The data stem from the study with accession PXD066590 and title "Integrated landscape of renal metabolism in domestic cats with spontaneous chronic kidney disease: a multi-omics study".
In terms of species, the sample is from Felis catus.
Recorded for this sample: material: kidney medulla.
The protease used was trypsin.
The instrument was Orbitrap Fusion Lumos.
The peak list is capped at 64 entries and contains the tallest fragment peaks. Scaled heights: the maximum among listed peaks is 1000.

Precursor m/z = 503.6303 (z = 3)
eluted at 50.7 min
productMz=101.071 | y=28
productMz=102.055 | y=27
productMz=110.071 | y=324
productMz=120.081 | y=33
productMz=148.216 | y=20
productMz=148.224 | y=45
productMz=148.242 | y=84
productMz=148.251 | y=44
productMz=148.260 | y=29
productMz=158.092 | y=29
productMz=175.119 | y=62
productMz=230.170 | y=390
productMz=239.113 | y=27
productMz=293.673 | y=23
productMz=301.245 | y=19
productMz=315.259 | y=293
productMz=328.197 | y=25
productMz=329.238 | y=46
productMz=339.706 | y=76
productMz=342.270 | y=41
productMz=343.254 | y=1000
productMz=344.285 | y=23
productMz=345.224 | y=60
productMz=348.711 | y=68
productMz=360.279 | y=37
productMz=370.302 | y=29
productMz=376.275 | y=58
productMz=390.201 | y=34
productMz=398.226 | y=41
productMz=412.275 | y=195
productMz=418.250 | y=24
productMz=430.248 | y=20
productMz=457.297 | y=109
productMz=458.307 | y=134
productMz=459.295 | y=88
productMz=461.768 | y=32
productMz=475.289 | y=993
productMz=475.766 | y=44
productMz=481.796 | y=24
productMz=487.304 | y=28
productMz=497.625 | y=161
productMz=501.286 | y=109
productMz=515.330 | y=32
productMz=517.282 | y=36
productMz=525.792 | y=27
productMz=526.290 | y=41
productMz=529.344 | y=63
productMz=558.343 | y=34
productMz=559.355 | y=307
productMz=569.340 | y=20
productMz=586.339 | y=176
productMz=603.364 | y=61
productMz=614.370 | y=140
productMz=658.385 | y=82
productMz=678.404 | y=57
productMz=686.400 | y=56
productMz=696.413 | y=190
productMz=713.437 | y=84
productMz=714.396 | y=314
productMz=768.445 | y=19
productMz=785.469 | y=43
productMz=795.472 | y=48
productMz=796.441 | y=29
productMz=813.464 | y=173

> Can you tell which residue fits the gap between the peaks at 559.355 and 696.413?
Taking the difference yields 137.058, in agreement with histidine (H), residue mass 137.059.

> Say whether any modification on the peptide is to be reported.
Yes, it carries a TMT 6/10/11-plex tag on the N-terminus.

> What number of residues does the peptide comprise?
The peptide is 11 residues long.

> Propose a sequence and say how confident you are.
(tmt)-VQEQVHTLLGR, very strong

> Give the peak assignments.
101.07 imm(Q); 102.06 imm(E); 110.07 imm(H); 158.09 y(1)-17; 175.12 y(1); 230.17 whole tag; 301.25 a(1); 328.20 y(3)-17; 329.24 b(1); 339.71 y(6)-18^2; 345.22 y(3); 348.71 y(6)^2; 457.30 b(2); 458.31 y(4); 475.77 b(6)^2; 497.63 precursor-18^3; 517.28 b(7)-18^2; 526.29 b(7)^2; 558.34 a(3); 559.36 y(5); 586.34 b(3); 678.40 y(6)-18; 686.40 a(4); 696.41 y(6); 714.40 b(4); 785.47 a(5); 796.44 b(5)-17; 813.46 b(5)

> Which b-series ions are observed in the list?
b1, b2, b3, b4, b5, b6 and b7.

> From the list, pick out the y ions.
y1, y3, y4, y5 and y6.

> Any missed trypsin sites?
No, none.

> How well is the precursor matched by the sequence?
Theoretical m/z = 503.6297, thus error = +1.1 ppm.